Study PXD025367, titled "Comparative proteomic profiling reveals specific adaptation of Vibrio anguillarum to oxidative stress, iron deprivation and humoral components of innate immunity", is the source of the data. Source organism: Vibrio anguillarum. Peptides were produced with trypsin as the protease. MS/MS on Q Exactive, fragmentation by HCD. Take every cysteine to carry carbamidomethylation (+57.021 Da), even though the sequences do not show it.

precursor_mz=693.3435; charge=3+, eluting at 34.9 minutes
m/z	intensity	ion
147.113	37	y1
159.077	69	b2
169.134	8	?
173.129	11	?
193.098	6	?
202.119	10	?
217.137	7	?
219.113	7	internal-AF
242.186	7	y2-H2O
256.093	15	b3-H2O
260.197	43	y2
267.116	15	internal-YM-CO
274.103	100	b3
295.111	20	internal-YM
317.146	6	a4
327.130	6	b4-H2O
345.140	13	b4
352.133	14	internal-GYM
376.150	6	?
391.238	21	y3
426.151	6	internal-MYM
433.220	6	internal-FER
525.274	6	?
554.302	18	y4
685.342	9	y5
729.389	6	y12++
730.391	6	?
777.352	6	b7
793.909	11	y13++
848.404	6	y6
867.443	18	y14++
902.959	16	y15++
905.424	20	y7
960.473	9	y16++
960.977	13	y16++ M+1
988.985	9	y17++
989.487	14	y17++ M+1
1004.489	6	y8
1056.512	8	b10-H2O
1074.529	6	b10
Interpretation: TGDAFERPVTVGYMYMLK - confident
Modified residues: none; Elemental formula: C94H144N22O27S2; Intensity explained: 90%; Backbone bonds with an ion: 15 of 17; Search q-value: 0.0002; Species: Vibrio anguillarum; Residues the ladder does not order: P8-T10